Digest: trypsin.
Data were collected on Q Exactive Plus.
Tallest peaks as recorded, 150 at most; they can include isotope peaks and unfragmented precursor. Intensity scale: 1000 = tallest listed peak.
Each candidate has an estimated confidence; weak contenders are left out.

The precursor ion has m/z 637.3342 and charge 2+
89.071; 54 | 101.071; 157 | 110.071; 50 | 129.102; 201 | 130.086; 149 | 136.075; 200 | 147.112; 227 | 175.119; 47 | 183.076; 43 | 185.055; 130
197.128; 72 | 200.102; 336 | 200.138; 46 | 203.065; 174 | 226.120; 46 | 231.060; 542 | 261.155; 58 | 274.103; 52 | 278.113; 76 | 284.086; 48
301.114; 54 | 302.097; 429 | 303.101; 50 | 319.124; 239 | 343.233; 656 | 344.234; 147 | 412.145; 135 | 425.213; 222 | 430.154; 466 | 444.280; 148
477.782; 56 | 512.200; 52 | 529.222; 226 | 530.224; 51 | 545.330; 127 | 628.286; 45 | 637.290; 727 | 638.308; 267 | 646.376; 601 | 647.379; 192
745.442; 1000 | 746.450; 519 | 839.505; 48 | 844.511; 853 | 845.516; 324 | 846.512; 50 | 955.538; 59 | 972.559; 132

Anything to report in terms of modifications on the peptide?
No, nothing to report.

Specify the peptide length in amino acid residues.
12 residues long.

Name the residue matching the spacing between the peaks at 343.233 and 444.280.
With a residue mass of 101.048, threonine (T) matches the gap of 101.047.

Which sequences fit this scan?
#1 DDAQVVTTTPVK: 99%

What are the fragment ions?
745.442 y7, 844.511 y8, 343.233 y3, 646.376 y6, 231.060 b2, 746.450 y7 isotope, 430.154 b4, 302.097 b3, 200.102 int(AQ), 845.516 y8 isotope, 147.112 y1, 529.222 b5, 129.102 y1-H2O, 647.379 y6 isotope, 203.065 a2, 101.071 imm Q, 130.086 y1-NH3, 444.280 y4, 344.234 y3 isotope, 412.145 b4-H2O, 545.330 y5, 197.128 int(PV), 955.538 y9-NH3, 477.782 y9-H2O++, 512.200 b5-NH3, 274.103 a3, 530.224 b5 isotope, 846.512 y8 2nd isotope, 303.101 b3 isotope, 284.086 b3-H2O, 628.286 b6

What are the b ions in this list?
b2, b3, b4, b5 and b6.

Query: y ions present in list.
y1, y3, y4, y5, y6, y7 and y8.

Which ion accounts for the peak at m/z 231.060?
Ion: b2. m/z: 231.060. Corresponds to the first 2 residues (DD), charge 1+.